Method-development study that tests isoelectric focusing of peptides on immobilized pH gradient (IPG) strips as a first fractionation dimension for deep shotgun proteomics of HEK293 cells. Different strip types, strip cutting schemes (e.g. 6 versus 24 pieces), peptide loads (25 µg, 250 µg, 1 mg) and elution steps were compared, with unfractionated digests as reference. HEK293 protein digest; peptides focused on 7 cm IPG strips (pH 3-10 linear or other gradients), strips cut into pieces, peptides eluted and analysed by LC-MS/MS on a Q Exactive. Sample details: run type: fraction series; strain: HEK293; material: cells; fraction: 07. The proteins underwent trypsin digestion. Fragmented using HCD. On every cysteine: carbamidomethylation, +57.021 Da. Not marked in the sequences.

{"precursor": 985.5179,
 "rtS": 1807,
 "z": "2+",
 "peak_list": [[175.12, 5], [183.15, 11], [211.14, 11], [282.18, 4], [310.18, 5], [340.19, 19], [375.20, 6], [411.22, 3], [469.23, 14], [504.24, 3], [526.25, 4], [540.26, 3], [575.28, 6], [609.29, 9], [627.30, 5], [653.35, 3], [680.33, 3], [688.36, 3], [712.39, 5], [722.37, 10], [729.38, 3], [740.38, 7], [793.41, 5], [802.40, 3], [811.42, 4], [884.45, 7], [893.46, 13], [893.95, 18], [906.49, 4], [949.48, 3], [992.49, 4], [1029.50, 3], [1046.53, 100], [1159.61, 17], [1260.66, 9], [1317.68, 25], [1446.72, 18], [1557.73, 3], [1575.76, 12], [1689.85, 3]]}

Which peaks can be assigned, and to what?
{"175.12": "y1", "183.15": "int PL-CO", "211.14": "int PL", "282.18": "b3", "340.19": "int PLE", "375.20": "y3", "411.22": "int APLE", "469.23": "int PLEE", "504.24": "y4", "526.25": "int PLEEG", "575.28": "y5", "627.30": "int PLEEGT", "653.35": "b6", "688.36": "y6", "793.41": "b8-H2O", "802.40": "y7", "811.42": "b8", "884.45": "y16-H2O 2+", "893.46": "y16 2+", "893.95": "y16 2+ M+1", "906.49": "b9-H2O", "949.48": "y8", "1029.50": "y9-NH3", "1046.53": "y9", "1159.61": "y10", "1260.66": "y11", "1317.68": "y12", "1446.72": "y13", "1575.76": "y14"}

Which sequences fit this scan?
* IAPLEEGTLPFNLAEAQ(+0.98)R (firm, 99%)